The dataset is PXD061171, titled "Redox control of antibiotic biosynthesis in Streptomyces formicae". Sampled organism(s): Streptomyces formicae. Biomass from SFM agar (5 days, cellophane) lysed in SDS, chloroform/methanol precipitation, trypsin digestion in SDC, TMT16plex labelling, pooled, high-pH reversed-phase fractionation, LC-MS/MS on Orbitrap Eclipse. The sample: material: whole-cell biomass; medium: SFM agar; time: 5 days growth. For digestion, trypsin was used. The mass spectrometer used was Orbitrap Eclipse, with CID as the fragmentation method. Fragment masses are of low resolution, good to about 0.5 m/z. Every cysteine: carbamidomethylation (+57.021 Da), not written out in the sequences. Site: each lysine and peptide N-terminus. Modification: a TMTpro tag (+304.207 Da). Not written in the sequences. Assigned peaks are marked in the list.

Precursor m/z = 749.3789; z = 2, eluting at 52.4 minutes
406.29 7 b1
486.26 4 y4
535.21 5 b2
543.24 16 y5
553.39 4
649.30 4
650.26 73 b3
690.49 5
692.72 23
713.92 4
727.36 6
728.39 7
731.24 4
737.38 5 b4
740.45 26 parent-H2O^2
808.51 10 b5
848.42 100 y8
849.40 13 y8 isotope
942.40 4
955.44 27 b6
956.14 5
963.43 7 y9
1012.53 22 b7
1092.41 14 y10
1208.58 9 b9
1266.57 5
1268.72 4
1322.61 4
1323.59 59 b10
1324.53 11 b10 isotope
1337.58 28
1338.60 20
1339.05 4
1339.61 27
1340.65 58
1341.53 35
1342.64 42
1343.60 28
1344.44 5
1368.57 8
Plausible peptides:
1. TEDSAFGPVDR [99%]
Molecular formula: C58[13C]7H101N15[15N]2O23 | Monoisotopic mass: 1496.7432 Da | Bonds covered: 9 of 10 | Protein's organism: Streptomyces formicae | Neutral mass: 1496.743 Da